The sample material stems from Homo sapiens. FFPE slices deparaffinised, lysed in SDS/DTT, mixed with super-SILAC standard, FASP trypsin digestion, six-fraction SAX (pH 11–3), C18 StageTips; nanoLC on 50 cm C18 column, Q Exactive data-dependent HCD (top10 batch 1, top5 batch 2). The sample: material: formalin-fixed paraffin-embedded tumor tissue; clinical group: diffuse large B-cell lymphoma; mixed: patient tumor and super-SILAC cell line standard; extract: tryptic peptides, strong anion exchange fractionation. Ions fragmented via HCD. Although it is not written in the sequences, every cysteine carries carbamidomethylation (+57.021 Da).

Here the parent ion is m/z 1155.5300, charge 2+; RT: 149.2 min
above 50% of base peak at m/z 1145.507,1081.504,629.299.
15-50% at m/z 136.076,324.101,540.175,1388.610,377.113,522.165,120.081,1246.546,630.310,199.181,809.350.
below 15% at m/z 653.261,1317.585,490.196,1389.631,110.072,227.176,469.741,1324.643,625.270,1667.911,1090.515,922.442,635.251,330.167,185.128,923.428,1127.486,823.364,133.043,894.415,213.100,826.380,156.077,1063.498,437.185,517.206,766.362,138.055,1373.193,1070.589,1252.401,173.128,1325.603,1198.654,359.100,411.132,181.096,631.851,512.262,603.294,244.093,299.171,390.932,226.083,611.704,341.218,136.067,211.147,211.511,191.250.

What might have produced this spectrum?
YCSEILGVAATPGTNM(ox)PATFGH, probability 99%

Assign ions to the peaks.
110.072 H immonium, 120.081 F immonium, 133.043 C(cam) immonium, 136.076 Y immonium, 156.077 y(1)+, 199.181 internal IL-CO, 213.100 y(2)+, 227.176 internal IL, 299.171 internal GVAA, 324.101 b(2)+, 330.167 internal SEI, 341.218 internal LGVA, 359.100 internal CSE-H2O, 377.113 internal CSE, 411.132 b(3)+, 490.196 internal CSEI, 517.206 internal PGTNM(ox), 522.165 b(4)-H2O+, 540.175 b(4)+, 629.299 y(6)+, 635.251 b(5)-H2O+, 653.261 b(5)+, 823.364 b(7)+, 826.380 y(8)-CH4SO+, 922.442 b(8)+, 1081.504 y(11)-CH4SO+, 1127.486 y(11)-H2O+, 1145.507 y(11)+, 1246.546 y(12)+, 1317.585 y(13)+, 1388.610 y(14)+

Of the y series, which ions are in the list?
y1, y2, y6, y11, y12, y13 and y14.